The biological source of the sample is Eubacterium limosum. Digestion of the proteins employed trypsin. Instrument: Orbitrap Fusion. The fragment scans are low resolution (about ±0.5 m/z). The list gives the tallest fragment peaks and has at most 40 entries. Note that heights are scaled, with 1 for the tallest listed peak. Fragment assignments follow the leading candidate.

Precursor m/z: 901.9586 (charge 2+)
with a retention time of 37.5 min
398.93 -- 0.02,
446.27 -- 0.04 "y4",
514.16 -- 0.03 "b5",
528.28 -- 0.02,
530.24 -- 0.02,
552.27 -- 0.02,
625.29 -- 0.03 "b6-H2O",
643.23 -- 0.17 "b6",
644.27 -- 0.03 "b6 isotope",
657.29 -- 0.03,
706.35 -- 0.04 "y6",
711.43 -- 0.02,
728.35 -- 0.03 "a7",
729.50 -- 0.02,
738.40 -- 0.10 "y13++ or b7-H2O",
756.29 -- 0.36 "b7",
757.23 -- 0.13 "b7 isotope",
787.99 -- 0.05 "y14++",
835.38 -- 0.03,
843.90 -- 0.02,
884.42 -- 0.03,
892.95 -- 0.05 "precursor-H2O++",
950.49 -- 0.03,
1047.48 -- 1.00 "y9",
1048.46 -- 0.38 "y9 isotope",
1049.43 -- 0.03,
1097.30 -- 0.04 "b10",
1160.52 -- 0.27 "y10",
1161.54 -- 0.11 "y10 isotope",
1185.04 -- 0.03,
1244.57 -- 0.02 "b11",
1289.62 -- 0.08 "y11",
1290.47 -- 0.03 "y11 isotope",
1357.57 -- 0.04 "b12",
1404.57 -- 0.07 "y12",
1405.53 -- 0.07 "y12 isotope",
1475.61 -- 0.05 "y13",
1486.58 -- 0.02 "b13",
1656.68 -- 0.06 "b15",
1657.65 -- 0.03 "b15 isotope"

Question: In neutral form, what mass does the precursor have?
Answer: 1801.903 Da, obtained as 2 × (m/z − 1.00728).

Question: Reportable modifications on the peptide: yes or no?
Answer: No, nothing to report.

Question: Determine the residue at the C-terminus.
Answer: Lysine (K)

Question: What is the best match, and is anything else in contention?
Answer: LDVADELPDEFIEGIK - 99%

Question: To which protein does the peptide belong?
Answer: Alpha-glycosidase (B2M23_07160, A0AAC9QT59), residues 340 to 355; the same sequence is also encoded elsewhere (other genes: 2).

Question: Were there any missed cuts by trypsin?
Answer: None.

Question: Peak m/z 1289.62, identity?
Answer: Ion y11 is the peak at m/z 1289.62: the last 11 residues (ELPDEFIEGIK), charge 1+.